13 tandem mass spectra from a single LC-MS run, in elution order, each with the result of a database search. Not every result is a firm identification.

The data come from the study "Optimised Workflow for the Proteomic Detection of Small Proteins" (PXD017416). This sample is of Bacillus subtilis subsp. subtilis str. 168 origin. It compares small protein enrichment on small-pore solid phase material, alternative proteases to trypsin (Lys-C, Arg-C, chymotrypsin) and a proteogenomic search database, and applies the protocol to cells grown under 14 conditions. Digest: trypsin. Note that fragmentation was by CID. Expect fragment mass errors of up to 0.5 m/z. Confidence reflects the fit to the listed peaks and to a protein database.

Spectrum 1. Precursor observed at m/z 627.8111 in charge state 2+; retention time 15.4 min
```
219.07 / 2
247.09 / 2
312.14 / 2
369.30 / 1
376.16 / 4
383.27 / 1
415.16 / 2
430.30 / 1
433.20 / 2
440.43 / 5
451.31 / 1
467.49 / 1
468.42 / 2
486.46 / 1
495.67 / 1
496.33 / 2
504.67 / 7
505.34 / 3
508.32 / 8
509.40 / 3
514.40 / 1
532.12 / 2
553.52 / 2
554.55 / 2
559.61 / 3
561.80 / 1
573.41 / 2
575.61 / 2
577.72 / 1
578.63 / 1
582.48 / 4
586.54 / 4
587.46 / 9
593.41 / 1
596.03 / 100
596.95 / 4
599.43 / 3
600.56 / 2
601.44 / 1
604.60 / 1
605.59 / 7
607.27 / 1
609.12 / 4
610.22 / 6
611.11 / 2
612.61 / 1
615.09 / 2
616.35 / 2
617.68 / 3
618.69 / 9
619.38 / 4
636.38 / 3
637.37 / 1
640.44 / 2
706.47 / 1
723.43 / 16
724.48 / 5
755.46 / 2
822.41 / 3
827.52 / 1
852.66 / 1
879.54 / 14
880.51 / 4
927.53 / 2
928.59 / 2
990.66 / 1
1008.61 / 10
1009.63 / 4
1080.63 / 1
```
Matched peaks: 508.32 y4; 636.38 y5; 723.43 y6; 822.41 y7; 879.54 y8; 440.43 y8^2; 1008.61 y9; 554.55 y10^2; 247.09 b2; 376.16 b3; 618.69 parent-18^2; 509.40 y4+i; 637.37 y5+i; 724.48 y6+i; 880.51 y8+i; 1009.63 y9+i
Proposed sequence: M(+15.99)VEGVSKGFER (99%)
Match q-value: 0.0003
Protein match: Large ribosomal subunit protein uL6 (rplF, P46898)
Species: Bacillus subtilis
Order not fixed by the main ion series: G8-R11

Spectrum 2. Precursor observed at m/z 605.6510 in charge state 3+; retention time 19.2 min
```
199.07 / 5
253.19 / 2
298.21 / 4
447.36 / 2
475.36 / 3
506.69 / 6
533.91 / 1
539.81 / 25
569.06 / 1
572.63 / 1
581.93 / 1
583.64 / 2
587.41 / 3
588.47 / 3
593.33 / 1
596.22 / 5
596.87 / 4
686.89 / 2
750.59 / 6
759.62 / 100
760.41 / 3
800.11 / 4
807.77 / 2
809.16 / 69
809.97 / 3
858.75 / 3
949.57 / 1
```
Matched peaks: 759.62 y13^2; 809.16 y14^2; 539.81 y14^3; 858.75 y15^2; 199.07 b2; 298.21 b3; 750.59 y13-18^2; 800.11 y14-18^2
Proposed sequence: VVVPEEEETDIKN(+0.98)GKK (85%); else none of these (15%)
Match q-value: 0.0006
Protein match: Transcription termination/antitermination protein NusG (nusG, Q06795)
Species: Bacillus subtilis
Order not fixed by the main ion series: P4-K16

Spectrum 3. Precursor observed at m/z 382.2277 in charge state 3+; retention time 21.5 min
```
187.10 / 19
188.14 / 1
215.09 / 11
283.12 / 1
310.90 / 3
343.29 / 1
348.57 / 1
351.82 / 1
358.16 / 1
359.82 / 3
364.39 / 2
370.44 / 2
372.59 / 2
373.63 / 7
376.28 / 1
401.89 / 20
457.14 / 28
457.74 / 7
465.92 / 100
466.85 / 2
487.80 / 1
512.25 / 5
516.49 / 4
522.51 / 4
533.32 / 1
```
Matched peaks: 373.63 y6^2; 401.89 y7^2; 465.92 y8^2; 310.90 y8^3; 522.51 y9^2; 215.09 b2; 187.10 a2; 457.14 y8-18^2 or y8-17^2
Proposed sequence: TLQGLSELKR (70%); else none of these (30%)

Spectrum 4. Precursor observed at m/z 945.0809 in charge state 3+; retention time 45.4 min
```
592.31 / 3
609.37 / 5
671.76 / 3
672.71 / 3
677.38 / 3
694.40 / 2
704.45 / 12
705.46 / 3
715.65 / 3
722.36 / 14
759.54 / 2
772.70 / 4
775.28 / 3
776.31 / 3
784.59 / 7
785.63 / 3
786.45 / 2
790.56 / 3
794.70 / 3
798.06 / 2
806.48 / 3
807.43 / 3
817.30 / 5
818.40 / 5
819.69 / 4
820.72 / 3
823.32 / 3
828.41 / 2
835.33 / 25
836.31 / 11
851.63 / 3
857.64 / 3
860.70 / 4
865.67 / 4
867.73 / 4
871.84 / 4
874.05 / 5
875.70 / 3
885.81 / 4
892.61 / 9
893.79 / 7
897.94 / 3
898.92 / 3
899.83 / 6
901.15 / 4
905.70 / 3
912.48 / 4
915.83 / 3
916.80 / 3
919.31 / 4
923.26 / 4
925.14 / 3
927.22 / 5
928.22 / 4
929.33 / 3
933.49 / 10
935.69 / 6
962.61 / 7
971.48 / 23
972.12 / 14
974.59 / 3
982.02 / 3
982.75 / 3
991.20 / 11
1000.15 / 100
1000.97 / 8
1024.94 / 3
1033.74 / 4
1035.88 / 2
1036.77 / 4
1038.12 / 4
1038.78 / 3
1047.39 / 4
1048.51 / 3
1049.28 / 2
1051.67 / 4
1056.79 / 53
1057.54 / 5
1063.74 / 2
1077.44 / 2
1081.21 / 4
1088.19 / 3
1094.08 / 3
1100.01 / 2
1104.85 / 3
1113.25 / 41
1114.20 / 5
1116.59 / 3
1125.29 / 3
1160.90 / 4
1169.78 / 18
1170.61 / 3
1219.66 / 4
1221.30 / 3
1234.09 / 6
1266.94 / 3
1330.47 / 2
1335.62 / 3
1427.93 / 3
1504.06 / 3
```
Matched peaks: 971.48 y18^2; 1000.15 y19^2; 1056.79 y20^2; 1113.25 y21^2; 1169.78 y22^2; 609.37 b5; 722.36 b6; 892.61 b8; 991.20 y19-18^2; 704.45 y13^2 or b6-18; 835.33 b7 or y15^2
Proposed sequence: GYFQLILGGSETC(+57.02)PSC(+57.02)QGTGKDSHSF (90%)
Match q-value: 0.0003
Protein match: Uncharacterized protein YuiA (yuiA, O32110)
Species: Bacillus subtilis
Order not fixed by the main ion series: G1-Q4, G9-F26

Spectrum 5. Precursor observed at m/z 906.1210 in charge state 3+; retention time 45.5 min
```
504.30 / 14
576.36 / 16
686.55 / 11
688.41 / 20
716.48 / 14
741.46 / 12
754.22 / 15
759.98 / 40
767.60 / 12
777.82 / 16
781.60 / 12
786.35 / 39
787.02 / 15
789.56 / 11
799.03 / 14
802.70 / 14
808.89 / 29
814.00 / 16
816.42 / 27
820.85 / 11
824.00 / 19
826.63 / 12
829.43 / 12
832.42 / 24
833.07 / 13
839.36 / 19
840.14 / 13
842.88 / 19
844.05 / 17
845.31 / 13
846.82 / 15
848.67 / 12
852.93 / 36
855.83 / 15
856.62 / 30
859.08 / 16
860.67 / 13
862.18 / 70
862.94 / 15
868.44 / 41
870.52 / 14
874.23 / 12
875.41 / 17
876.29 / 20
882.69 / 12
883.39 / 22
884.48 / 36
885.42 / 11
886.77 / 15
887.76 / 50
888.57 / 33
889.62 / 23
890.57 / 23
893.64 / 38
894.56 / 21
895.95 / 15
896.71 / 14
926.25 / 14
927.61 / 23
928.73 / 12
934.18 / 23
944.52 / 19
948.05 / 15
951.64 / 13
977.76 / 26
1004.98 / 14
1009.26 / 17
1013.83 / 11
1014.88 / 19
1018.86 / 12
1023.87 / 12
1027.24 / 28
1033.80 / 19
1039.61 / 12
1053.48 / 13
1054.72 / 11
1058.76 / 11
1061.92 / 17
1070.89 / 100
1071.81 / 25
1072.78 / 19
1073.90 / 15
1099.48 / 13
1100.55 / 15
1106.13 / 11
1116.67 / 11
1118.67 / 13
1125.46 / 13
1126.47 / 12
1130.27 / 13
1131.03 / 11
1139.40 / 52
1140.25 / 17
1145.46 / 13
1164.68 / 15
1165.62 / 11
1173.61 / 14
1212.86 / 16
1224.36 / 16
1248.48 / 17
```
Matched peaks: 688.41 y7; 816.42 y8; 944.52 y9; 852.93 y15^2; 934.18 y16^2; 977.76 y17^2; 1027.24 y18^2; 1070.89 y19^2; 1139.40 y20^2; 759.98 y20^3; 1212.86 y21^2; 576.36 b5; 1125.46 b10; 1224.36 b22^2; 862.18 b23^3
Proposed sequence: GYAFHSVSYLYELIKQKSSSASHL picked at isotope +1 (75%); else GYAFHSVSYLYELIKQ(+0.98)KSSSASHL (25%)
Protein match: Thioredoxin-like protein YusE (yusE, O32171)
Species: Bacillus subtilis

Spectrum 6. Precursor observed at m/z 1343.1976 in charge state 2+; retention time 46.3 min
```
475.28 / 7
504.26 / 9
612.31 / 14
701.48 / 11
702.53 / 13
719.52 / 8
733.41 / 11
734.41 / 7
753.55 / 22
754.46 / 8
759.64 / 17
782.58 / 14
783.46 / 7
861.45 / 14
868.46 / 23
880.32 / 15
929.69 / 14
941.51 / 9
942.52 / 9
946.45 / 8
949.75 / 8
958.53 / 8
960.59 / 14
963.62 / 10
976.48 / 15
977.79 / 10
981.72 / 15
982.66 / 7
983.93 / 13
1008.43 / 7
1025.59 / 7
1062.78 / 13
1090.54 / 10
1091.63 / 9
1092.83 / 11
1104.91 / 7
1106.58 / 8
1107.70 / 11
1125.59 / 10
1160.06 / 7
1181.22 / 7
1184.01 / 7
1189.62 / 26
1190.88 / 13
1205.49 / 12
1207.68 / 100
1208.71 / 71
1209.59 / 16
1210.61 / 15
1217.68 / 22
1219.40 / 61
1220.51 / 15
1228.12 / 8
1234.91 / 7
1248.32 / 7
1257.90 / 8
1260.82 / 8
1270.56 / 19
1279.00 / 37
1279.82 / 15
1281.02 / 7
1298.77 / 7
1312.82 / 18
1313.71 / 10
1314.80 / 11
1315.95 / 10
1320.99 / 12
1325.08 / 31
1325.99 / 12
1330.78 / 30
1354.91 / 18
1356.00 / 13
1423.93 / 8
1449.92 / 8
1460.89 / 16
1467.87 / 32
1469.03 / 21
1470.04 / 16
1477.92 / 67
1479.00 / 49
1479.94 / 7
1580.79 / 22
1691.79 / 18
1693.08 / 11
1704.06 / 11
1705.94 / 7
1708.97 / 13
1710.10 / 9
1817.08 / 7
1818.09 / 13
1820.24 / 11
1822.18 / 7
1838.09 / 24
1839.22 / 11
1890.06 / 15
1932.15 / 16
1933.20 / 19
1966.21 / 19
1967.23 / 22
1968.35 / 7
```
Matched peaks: 475.28 y4; 753.55 y6; 868.46 y7; 981.72 y8; 1207.68 y10; 1354.91 y11; 1467.87 y12; 1708.97 y14; 1838.09 y15; 1966.21 y16; 719.52 b7; 976.48 b9; 1217.68 b11; 1330.78 b12; 1477.92 b13; 1704.06 b15; 1817.08 b16; 1932.15 b17; 1219.40 b21^2; 963.62 y8-18; 1248.32 y21-18^2; 701.48 b7-18; 702.53 b7-17; 958.53 b9-18; 1312.82 b12-18; 1460.89 b13-17; 1449.92 a13 or y12-18; 754.46 y6+i; 982.66 y8+i; 1208.71 y10+i; 1313.71 b12-18+i; 1356.00 y11+i; 1469.03 y12+i; 1479.00 b13+i; 1710.10 y14+i; 1839.22 y15+i; 1933.20 b17+i; 1967.23 y16+i
Proposed sequence: GNYTLGIKEQLIFPEIDYDKVTK picked at isotope +1 (98%)
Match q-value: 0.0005
Protein match: Large ribosomal subunit protein uL5 (rplE, P12877)
Species: Bacillus subtilis
Order not fixed by the main ion series: G1-I7, Q10-L11, P14-E15, Y18-D19, K20-V21, T22-K23

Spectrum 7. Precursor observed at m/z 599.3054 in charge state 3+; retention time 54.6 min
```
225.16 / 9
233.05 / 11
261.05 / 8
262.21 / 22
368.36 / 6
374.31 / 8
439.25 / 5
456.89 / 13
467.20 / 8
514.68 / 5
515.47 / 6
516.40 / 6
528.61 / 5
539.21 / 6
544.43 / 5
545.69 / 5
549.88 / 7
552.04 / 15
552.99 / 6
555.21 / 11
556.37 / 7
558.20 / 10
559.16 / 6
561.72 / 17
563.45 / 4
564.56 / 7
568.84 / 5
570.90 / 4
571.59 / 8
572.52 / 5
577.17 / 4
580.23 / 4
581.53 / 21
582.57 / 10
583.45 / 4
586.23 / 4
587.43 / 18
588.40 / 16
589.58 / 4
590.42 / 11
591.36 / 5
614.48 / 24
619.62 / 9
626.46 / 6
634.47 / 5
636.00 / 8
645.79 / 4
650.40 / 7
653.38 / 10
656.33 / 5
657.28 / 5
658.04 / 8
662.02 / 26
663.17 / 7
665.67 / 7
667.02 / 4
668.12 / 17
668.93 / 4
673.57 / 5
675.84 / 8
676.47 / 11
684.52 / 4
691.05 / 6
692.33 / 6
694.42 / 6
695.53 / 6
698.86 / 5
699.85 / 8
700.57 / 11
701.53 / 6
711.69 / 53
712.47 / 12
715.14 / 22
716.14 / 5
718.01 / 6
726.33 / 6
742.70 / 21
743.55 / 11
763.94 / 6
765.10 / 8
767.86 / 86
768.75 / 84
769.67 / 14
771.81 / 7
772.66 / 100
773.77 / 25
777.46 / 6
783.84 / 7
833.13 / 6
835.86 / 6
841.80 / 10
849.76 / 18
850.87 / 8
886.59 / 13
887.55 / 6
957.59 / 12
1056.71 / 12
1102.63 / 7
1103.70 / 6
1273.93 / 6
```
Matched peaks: 262.21 y2; 555.21 y9^2; 662.02 y11^2; 711.69 y12^2; 849.76 y14^2; 261.05 b2; 374.31 b3; 233.05 a2; 767.86 y13^2 or b13^2
Proposed sequence: PYIVDVYAREVLDSR picked at isotope +1 (45%); else none of these (55%)

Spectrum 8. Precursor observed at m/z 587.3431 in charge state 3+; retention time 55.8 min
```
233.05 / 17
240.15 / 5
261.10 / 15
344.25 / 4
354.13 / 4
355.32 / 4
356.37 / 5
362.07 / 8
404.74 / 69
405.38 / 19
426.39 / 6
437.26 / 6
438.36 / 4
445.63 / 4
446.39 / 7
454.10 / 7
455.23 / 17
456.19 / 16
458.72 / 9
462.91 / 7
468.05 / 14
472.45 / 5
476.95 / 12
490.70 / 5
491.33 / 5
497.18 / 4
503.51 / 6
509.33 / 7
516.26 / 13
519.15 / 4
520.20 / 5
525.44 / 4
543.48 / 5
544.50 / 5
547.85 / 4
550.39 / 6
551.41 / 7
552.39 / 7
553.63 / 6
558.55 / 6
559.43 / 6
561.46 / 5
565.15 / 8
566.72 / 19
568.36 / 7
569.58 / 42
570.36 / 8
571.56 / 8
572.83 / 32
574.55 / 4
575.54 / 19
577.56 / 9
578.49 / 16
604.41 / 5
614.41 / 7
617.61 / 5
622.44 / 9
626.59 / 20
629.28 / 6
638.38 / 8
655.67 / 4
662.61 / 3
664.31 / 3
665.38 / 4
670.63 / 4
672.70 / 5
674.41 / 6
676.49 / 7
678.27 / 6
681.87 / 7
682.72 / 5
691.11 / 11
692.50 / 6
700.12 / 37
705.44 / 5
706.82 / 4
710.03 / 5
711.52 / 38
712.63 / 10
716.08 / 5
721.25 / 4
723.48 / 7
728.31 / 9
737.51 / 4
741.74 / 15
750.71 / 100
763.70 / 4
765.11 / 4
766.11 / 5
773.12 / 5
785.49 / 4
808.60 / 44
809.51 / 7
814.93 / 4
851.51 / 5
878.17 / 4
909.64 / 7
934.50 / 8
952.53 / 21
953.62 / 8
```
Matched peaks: 472.45 y4; 543.48 y5; 614.41 y6; 711.52 y7; 808.60 y8; 404.74 y8^2; 909.64 y9; 455.23 y9^2; 569.58 y11^2; 626.59 y12^2; 700.12 y13^2; 750.71 y14^2; 261.10 b2; 509.33 b4; 622.44 b5; 723.48 b6; 851.51 b7; 952.53 b8; 476.95 b8^2; 691.11 y13-18^2; 344.25 b3-18; 705.44 b6-18; 934.50 b8-18; 712.63 y7+i; 809.51 y8+i; 953.62 b8+i
Proposed sequence: (+26.02)-SFTFITKTPPAAVLLK (80%); else none of these (20%)

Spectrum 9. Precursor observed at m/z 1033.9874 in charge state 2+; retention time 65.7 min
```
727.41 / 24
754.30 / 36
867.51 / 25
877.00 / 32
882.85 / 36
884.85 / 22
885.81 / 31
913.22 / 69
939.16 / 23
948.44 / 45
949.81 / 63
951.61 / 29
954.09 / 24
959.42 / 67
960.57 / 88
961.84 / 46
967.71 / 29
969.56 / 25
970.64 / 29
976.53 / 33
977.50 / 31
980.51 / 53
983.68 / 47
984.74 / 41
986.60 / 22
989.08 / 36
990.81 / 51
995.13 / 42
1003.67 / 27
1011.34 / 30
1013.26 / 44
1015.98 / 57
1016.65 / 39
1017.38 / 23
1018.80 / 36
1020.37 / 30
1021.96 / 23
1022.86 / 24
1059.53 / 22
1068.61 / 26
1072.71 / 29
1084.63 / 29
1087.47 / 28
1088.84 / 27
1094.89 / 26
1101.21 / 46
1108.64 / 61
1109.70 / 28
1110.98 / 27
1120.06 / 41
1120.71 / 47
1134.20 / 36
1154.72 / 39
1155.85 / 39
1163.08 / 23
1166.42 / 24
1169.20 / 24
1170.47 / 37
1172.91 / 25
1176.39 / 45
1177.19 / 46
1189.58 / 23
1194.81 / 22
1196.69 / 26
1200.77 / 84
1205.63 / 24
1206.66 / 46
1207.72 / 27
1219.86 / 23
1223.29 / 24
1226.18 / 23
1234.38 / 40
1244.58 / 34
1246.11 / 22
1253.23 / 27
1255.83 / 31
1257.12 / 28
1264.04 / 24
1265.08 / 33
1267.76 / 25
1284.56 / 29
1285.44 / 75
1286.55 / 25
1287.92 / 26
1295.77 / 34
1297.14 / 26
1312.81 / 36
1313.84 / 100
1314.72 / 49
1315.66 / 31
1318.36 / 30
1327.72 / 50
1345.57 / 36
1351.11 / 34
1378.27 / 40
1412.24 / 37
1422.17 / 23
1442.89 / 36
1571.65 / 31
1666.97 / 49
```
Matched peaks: 754.30 y6; 867.51 y7; 980.51 y8; 1108.64 y9; 1207.72 y10; 1666.97 y14; 1200.77 b11; 1313.84 b12; 1442.89 b13; 1109.70 y9+i; 1314.72 b12+i
Proposed sequence: ASLEPQSFVQLLEEGQYE (80%); else none of these (20%)

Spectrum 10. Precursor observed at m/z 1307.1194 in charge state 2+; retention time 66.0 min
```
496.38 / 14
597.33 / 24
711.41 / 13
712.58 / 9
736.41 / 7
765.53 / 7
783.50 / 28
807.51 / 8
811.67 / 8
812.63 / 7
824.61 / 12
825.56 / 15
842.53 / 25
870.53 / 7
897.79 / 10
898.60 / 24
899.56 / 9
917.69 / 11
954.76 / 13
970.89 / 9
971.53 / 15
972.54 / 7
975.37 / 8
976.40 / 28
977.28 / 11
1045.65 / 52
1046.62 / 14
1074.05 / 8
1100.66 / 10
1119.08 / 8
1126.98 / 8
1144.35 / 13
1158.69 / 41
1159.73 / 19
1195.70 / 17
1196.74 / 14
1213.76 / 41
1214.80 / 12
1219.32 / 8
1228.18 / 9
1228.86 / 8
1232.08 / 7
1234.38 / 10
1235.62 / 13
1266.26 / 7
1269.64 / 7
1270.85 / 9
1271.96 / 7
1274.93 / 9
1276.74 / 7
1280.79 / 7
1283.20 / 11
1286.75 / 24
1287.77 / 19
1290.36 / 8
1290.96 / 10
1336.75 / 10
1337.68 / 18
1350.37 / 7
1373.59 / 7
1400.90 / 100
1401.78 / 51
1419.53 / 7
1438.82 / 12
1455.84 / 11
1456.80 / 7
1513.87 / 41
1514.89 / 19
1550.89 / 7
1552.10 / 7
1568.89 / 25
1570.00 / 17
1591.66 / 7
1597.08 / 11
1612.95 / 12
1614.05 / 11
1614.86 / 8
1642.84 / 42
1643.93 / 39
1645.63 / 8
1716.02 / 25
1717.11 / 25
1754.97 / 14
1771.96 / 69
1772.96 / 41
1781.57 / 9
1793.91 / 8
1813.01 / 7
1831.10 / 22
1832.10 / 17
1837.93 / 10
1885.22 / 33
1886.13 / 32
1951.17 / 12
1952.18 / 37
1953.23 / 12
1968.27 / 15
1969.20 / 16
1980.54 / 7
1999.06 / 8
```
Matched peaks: 496.38 y3; 597.33 y4; 783.50 y5; 898.60 y6; 1045.65 y7; 1158.69 y8; 1286.75 y9; 1400.90 y10; 1513.87 y11; 1642.84 y12; 1771.96 y13; 1885.22 y14; 1228.18 y20^2; 842.53 b9; 971.53 b10; 1100.66 b11; 1213.76 b12; 1455.84 b14; 1568.89 b15; 1716.02 b16; 1831.10 b17; 765.53 y5-18; 1269.64 y9-17; 1754.97 y13-17; 1219.32 y20-18^2; 711.41 b8-18; 824.61 b9-18; 825.56 b9-17; 1195.70 b12-18; 1438.82 b14-17; 1550.89 b15-18; 1813.01 b17-18; 1999.06 b18-18; 899.56 y6+i; 972.54 b10+i; 1046.62 y7+i; 1159.73 y8+i; 1214.80 b12+i; 1287.77 y9+i; 1401.78 y10+i; 1456.80 b14+i; 1514.89 y11+i; 1570.00 b15+i; 1643.93 y12+i; 1717.11 b16+i; 1772.96 y13+i; 1832.10 b17+i; 1886.13 y14+i
Proposed sequence: SAGQVTGQIEEINQLFDWTWYK (99%)
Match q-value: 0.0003
Protein match: Anti-sigma-W factor RsiW (rsiW, Q45588)
Species: Bacillus subtilis
Order not fixed by the main ion series: S1-A2, G3-Q8, W20-K22

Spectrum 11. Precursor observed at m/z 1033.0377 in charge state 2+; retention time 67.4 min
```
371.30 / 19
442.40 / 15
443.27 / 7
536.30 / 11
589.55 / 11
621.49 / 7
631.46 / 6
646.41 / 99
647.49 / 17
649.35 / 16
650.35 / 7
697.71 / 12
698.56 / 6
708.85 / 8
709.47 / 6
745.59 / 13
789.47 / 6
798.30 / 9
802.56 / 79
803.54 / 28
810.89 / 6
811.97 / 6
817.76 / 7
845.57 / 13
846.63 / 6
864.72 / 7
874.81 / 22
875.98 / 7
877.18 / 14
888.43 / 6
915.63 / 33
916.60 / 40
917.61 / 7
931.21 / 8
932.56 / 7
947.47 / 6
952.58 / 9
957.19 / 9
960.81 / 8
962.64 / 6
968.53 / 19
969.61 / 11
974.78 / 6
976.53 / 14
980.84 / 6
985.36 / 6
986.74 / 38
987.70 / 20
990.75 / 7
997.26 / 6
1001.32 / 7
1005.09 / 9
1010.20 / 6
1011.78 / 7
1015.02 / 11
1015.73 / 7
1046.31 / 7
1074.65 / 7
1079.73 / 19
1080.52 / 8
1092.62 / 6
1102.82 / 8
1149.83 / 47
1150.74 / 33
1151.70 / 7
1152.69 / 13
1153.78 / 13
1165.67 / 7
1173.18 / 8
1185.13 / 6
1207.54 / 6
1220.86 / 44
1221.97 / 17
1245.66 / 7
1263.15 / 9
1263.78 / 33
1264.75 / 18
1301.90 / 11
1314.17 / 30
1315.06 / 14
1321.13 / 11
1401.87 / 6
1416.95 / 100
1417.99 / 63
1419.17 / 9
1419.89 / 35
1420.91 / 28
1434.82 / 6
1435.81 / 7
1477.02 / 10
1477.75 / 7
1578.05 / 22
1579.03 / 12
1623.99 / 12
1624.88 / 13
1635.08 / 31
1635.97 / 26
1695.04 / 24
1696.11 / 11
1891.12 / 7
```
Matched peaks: none
Proposed sequence: unidentified

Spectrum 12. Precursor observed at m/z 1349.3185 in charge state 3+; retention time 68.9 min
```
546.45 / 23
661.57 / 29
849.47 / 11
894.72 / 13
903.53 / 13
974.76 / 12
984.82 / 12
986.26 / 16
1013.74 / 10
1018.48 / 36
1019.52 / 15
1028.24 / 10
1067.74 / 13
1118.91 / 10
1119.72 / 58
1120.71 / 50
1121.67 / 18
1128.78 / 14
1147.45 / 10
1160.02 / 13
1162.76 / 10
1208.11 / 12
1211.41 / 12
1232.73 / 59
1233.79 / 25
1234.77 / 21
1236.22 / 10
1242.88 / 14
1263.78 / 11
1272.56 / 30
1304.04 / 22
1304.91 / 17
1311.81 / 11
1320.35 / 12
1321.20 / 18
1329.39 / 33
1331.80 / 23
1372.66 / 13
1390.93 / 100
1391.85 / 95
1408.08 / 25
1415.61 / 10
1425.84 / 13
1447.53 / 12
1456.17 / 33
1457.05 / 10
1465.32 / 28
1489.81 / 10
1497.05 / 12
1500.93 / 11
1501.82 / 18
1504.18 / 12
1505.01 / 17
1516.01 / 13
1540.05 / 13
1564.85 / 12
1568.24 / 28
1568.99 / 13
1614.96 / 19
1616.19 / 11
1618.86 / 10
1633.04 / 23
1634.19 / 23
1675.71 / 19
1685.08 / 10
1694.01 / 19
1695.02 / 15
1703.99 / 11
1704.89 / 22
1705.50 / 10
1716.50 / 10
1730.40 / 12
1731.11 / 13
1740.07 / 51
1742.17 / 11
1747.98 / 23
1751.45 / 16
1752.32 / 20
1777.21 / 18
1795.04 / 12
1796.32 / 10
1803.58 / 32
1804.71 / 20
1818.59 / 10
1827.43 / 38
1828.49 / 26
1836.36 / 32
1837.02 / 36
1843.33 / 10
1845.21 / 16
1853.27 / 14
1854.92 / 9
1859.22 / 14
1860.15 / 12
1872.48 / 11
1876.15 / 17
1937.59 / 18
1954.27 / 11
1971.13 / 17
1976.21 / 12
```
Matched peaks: 546.45 y5; 661.57 y6; 903.53 y8; 1018.48 y9; 1119.72 y10; 1232.73 y11; 1390.93 y13; 1633.04 y15; 1747.98 y16; 1876.15 y17; 1568.24 y29^2; 1675.71 y31^2; 1703.99 y32^2; 1803.58 y34^2; 1853.27 y35^2; 1614.96 b16; 1971.13 b19; 986.26 b19^2; 1272.56 b24^2; 1408.08 b27^2; 1836.36 b35^2; 1425.84 b14-17; 1742.17 b33-18^2; 1019.52 y9+i; 1120.71 y10+i; 1233.79 y11+i; 1391.85 y13+i; 1634.19 y15+i
Proposed sequence: ELVVQAGNTGTQ(+0.98)DKATDLQSIQDEISALTDEIDGISNR (35%); else ELVVQAGNTGTQDKATDLQ(+0.98)SIQDEISALTDEIDGISNR (30%); else ELVVQAGN(+0.98)TGTQDKATDLQSIQDEISALTDEIDGISNR (15%); else ELVVQAGNTGTQDKATDLQSIQ(+0.98)DEISALTDEIDGISNR (10%); else none of these (10%)
Protein match: Flagellin (hag, P02968)
Species: Bacillus subtilis

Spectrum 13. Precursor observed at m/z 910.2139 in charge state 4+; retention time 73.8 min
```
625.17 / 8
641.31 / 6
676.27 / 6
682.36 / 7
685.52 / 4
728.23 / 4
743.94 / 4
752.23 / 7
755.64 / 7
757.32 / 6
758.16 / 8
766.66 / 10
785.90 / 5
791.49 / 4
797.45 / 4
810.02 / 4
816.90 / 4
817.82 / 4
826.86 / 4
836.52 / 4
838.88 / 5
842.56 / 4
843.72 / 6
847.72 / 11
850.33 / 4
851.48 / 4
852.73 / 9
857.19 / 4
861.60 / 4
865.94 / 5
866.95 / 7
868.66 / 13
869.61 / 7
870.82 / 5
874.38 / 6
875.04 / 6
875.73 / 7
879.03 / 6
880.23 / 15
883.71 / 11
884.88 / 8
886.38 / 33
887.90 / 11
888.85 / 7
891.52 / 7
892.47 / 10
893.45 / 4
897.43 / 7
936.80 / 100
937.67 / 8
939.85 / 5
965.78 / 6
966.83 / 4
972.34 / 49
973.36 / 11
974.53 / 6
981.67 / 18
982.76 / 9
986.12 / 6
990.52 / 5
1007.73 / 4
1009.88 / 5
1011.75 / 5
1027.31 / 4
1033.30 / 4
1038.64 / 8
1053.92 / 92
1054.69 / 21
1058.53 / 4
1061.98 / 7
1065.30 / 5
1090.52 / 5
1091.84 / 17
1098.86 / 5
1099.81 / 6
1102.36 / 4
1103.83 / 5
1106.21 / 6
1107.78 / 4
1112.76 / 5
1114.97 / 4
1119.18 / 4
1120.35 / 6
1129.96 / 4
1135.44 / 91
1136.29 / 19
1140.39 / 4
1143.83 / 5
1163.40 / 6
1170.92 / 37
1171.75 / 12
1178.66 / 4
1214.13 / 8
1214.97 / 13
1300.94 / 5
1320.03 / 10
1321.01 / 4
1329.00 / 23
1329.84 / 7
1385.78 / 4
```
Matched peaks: 852.73 y15^2; 936.80 y17^2; 972.34 y18^2; 1053.92 y19^2; 1135.44 y20^2; 1170.92 y21^2; 1329.00 y25^2; 886.38 y25^3; 868.66 b9; 981.67 b10; 1038.64 b11; 766.66 b16^2; 883.71 b18^2; 869.61 b9+i; 982.76 b10+i
Proposed sequence: KGGGEIVNLLGN(+0.98)GSAYYAPAASLTEMVEAILKDQR picked at isotope +1 (60%); else KGGGEIVNLLGN(+0.98)GSAYYAPAASLTEMVEAILKDQ(+0.98)R (25%); else none of these (15%)
Protein match: Malate dehydrogenase (mdh, P49814)
Species: Bacillus subtilis